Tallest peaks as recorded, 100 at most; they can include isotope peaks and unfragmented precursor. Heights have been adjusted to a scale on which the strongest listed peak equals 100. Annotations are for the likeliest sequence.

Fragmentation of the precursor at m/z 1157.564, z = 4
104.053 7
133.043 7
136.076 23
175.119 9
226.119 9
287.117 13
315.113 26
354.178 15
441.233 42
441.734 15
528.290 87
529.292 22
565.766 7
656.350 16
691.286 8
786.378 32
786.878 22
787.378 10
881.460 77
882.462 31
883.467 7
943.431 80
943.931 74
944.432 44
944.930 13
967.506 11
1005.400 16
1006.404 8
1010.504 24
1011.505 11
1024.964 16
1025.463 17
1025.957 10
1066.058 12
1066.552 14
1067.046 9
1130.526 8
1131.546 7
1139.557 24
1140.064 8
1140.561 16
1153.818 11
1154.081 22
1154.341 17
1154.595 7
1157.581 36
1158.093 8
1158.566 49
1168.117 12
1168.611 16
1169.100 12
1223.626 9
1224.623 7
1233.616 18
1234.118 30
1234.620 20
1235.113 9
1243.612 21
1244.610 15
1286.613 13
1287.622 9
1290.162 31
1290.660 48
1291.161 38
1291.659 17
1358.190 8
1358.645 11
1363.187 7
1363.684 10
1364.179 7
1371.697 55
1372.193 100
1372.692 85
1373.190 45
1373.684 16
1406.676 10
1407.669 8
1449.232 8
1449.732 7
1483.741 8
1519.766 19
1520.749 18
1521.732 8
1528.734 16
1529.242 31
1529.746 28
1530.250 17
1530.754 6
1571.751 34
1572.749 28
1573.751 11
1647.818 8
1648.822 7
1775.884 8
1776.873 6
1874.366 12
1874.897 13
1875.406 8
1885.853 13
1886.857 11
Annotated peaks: Imm-M (104.05); Imm-C(cam) (133.04); Imm-Y (136.08); y1 (175.12); int(PQ) (226.12); int(PGC(cam)) (315.11); int(PQQ) (354.18); y7^2+ (441.23); y7^2+ iso1 (441.73); y4 (528.29); y4 iso1 (529.29); b10^2+ (565.77); y5 (656.35); y13^2+ (786.38); y13^2+ iso1 (786.88); y13^2+ iso2 (787.38); y7 (881.46); y7 iso1 (882.46); y7 iso2 (883.47); y16^2+ (943.43); y16^2+ iso1 (943.93); y16^2+ iso2 (944.43); y16^2+ iso3 (944.93); y8 (1010.50); y8 iso1 (1011.51); y17^2+ (1024.96); y17^2+ iso1 (1025.46); y17^2+ iso2 (1025.96); b19^2+ (1066.06); b19^2+ iso1 (1066.55); b19^2+ iso2 (1067.05); b10 (1130.53); y9 (1139.56); y9 iso1 (1140.56); b22^2+ (1233.62); b22^2+ iso1 (1234.12); b22^2+ iso2 (1234.62); b22^2+ iso3 (1235.11); b11 (1243.61); b11 iso1 (1244.61); y10 (1286.61); y10 iso1 (1287.62); b23^2+ (1290.16); b23^2+ iso1 (1290.66); b23^2+ iso2 (1291.16); b23^2+ iso3 (1291.66); b24-NH3^2+ (1363.19); b24-NH3^2+ iso1 (1363.68); b24-NH3^2+ iso2 (1364.18); b24^2+ (1371.70); b24^2+ iso1 (1372.19); b24^2+ iso2 (1372.69); b24^2+ iso3 (1373.19); b12 (1406.68); b12 iso1 (1407.67); b13 (1519.77); b27^2+ (1528.73); b27^2+ iso1 (1529.24); b27^2+ iso2 (1529.75); b27^2+ iso3 (1530.25); y13 (1571.75); y13 iso1 (1572.75); y13 iso2 (1573.75); b14 (1647.82); b14 iso1 (1648.82); b15 (1775.88); b15 iso1 (1776.87); y16 (1885.85); y16 iso1 (1886.86)
First choice: RPSYTNGPQEIYIQQGKGIFGMIYPGC(cam)PSTFEEPQQPQQR
Match confidence: firm
Modified residues: carbamidomethylation on C27
Chemical formula: C205H308N56O63S2
Cleavages seen: 18 of 39
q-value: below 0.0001
Neutral mass: 4626.227 Da
Residues whose order the peaks leave open: R1-E10, G16-I19, F20-M22, P25-C27, P28-T30, P34-Q35, P37-Q39

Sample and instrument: Experimental condition: material: tempeh; extract: SDS lysate, S-Trap tryptic peptides. Proteolytic enzyme: trypsin. The instrument in this experiment was Orbitrap Exploris 480; ions were fragmented by HCD.